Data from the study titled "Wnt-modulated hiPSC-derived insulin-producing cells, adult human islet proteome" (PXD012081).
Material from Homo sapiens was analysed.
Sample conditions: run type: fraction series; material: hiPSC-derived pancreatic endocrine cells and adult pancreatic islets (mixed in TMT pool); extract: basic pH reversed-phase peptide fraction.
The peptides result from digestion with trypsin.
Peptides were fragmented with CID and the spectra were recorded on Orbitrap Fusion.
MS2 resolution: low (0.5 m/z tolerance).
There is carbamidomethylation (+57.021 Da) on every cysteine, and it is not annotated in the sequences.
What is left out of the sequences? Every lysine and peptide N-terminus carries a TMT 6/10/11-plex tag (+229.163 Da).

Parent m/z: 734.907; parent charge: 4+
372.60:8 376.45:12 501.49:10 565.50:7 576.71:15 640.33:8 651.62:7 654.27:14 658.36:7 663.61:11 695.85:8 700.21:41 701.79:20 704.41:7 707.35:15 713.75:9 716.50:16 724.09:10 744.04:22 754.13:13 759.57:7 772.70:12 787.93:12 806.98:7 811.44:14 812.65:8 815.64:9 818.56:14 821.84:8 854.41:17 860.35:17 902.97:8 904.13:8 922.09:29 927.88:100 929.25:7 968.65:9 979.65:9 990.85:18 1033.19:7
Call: ELRDEEQTAESIKNQMTVK
Assignment confidence: very strong, 99%
Modifications: only the fixed ones; Formula: C116[13C]12H217N30[15N]3O42S; Share of listed intensity explained: 26%; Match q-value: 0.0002; Neutral mass: 2935.599 Da
Annotation: 372.60 (b4 2+); 376.45 (y1); 501.49 (b6 2+); 565.50 (b7 2+); 576.71 (y3); 651.62 (b9 2+); 654.27 (y7 2+); 663.61 (b13 3+); 754.13 (y9 2+); 759.57 (b11 2+); 806.98 (b12-H2O 2+); 818.56 (y10 2+ or y5-NH3); 821.84 (b17 3+); 968.65 (y13 2+); 1033.19 (y14 2+)